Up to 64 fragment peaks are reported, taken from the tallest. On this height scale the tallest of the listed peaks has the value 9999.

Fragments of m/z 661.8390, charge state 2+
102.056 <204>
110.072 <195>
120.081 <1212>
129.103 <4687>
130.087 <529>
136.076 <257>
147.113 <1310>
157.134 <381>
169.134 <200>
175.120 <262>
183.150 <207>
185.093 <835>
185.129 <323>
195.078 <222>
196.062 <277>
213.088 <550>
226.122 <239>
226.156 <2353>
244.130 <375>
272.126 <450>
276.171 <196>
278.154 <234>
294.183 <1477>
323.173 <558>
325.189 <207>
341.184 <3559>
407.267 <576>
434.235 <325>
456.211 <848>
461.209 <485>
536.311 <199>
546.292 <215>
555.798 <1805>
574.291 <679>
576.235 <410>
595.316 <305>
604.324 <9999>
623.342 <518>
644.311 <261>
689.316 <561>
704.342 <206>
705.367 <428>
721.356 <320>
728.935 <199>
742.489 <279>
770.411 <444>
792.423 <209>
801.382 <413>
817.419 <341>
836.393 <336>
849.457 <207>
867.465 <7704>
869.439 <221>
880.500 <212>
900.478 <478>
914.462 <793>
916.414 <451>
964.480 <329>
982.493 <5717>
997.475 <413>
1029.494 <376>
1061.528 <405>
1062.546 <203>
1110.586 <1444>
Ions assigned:
ion	m/z
y(1)	147.113
y(2)	294.183
y(3)	407.267
y(4)	536.311
y(5)	623.342
y(6)	770.411
y(7)	867.465
y(7) 2+	434.235
y(8)	982.493
y(9)	1110.586
y(9) 2+	555.798
y(10) 2+	604.324
b(2)	213.088
b(3)	341.184
b(4)	456.211
b(8)	916.414
b(9)	1029.494
y(1)-H2O	129.103
y(1)-NH3	130.087
y(2)-H2O	276.171
y(7)-H2O	849.457
y(8)-H2O	964.480
y(10)-H2O 2+	595.316
b(2)-H2O	195.078
b(3)-H2O	323.173
a(2)	185.093
PK internal	226.156
KD internal	244.130
PFSE internal	461.209
PFSEI internal	574.291
PFSEIF internal	721.356
imm(E)	102.056
imm(F)	120.081
Likeliest peptide: DPKDPFSEIFK - 99%
Calculated mass: 1321.6554 Da; Bond coverage: 10 of 10; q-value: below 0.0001; Source protein: Heat shock protein Hsp20 (hsp20, Q6LZE5); Position in protein: 5-15; Taxon: Methanococcus maripaludis; Precursor neutral mass: 1321.663 Da; Residues whose order the peaks leave open: none

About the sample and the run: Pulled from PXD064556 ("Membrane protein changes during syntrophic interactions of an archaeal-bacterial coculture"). The study's record names Nitratidesulfovibrio vulgaris str. Hildenborough and Methanococcus maripaludis S2. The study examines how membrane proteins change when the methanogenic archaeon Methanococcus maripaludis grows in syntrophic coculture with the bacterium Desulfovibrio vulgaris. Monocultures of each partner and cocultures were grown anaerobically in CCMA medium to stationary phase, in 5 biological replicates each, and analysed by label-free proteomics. Stationary-phase cells pelleted, washed, sonicated in Tris; 100 µg protein reduced, alkylated and trypsin-digested by protein aggregation capture; peptides analysed by EASY nanoLC1000 with Orbitrap Exploris 480 MS/MS, label-free. Sample conditions: material: whole cells; medium: CCMA medium, anaerobic, 37 °C; time: stationary phase. The protease used was trypsin. MS2 spectra: HCD, acquired on Orbitrap Exploris 480.